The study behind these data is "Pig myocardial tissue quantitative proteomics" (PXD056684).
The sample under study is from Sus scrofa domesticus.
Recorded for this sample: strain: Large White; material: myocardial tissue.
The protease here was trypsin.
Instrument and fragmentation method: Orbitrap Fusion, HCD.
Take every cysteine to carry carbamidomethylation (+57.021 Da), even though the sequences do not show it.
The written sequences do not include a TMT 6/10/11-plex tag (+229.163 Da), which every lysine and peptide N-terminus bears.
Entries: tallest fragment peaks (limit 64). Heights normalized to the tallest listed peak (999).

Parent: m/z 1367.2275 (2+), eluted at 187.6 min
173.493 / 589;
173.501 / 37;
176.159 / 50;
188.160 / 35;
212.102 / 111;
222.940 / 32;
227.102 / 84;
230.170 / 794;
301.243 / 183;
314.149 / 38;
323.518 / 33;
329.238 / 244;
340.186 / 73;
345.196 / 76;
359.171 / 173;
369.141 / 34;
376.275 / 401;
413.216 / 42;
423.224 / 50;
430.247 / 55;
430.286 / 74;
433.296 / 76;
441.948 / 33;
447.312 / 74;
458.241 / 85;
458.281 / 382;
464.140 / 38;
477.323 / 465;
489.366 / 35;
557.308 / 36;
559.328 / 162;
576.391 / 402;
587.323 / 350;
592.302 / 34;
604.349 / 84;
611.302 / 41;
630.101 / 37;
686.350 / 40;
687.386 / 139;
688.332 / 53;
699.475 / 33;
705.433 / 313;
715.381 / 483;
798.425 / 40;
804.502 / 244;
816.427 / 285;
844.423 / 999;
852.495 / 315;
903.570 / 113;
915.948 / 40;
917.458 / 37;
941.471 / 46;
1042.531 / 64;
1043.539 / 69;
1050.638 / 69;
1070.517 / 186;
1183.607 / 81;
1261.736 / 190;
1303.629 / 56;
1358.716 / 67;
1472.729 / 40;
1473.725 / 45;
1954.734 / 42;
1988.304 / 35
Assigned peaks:
376.28	y1
477.32	y2
576.39	y3
705.43	y4
804.50	y5
903.57	y6
1050.64	y7
1261.74	y9
329.24	b1
458.28	b2
587.32	b3
715.38	b4
844.42	b5
941.47	b6
1070.52	b7
1183.61	b8
1472.73	b11
301.24	a1
430.29	a2
559.33	a3
687.39	a4
816.43	a5
1042.53	a7
1358.72	p-NH3²⁺
212.10	PN internal
227.10	EP internal
340.19	PEL internal
359.17	PNF internal
458.24	PNFV internal
557.31	PNFVV internal
686.35	PNFVVE internal
230.17	cleaved tag
1043.54	a7 iso1
1473.73	b11 iso1
Hits: {"VEEQEPELTSTPNFVVEVTK": "99%"}
Mods: only the fixed ones
Chemical formula: C116[13C]8H199N25[15N]2O41
Error: -4.4 ppm
Explained intensity: 78%
Backbone bonds with an ion: 16 of 19
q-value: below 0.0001
Measured neutral mass: 2732.440 Da
Residues whose order the peaks leave open: T9-T11, P12-N13